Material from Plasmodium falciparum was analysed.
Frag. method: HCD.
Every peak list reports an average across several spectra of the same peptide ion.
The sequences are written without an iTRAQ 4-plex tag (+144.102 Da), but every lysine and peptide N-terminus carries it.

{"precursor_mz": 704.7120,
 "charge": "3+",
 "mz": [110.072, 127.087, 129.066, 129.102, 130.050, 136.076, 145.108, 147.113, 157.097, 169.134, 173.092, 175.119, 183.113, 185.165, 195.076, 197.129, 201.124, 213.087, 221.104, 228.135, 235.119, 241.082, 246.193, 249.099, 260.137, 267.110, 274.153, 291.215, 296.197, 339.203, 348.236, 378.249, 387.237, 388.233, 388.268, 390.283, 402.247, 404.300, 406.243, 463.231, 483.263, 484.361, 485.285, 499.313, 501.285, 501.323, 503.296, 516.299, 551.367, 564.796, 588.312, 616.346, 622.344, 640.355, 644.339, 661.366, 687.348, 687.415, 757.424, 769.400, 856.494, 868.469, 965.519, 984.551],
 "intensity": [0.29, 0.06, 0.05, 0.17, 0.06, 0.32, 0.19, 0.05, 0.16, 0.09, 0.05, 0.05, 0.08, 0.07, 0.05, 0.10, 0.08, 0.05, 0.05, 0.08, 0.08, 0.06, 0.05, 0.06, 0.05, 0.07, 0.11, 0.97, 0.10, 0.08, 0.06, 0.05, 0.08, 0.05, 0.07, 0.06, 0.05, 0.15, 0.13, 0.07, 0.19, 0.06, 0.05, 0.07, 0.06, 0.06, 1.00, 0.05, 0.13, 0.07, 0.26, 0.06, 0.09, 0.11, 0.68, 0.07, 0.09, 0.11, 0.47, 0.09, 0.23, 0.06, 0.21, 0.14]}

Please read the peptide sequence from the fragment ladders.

Neutral precursor mass: 2111.114 Da, from m/z 704.7120 at charge 3+.

y ladder, read from the C-terminal end, beginning with water plus a proton (19.018):
y1 291.215: +272.197 = K(+144.10)
y2 406.243: +115.028 = D
y3 503.296: +97.053 = P
y4 640.355: +137.059 = H
y5 769.400: +129.045 = E
y6 868.469: +99.069 = V
y7 965.519: +97.050 = P
Whole peptide (MH+) minus the last y ion: 1146.60 = a gap (residues unknown)

The b series is read from the N-terminus and starts from a proton (1.007):
b1 274.153: +273.146 = E with the terminal +144.10
b2 387.237: +113.084 = L/I
b4 644.339: +257.102 = a gap that could be A + W, or E + Q
b5 757.424: +113.085 = L/I
b6 856.494: +99.070 = V
b7 984.551: +128.057 = Q

Given the precursor mass, the b ion at 984.551 and the y ion at 965.519 break bonds that are 163.06 apart: Y

Putting the steps together: EL[257.102]LVQYPVEHPDK. This is not a full sequence. I and L are not distinguished.

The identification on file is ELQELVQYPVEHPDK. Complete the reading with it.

The gap of 257.102 is QE, calculated 257.101.
Total: 2111.114 Da calculated, 2111.114 Da from the precursor.

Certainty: 99%
Assignments: imm(H) 110.072, imm(Y) 136.076, whole tag 145.108, internal PV-CO 169.134, internal PV 197.129, internal PD 213.087, internal VQ 228.135, internal HP 235.119, internal EH-H2O 249.099, internal EH 267.110, b(1) 274.153, y(1) 291.215, b(2) 387.237, y(2)-H2O 388.233, y(2) 406.243, internal PVEH 463.231, y(7)²⁺ 483.263, y(3)-H2O 485.285, y(3) 503.296, y(8)²⁺ 564.796, a(4) 616.346, y(4)-H2O 622.344, y(4) 640.355, b(4) 644.339, b(5) 757.424, y(5) 769.400, b(6) 856.494, y(6) 868.469, y(7) 965.519, b(7) 984.551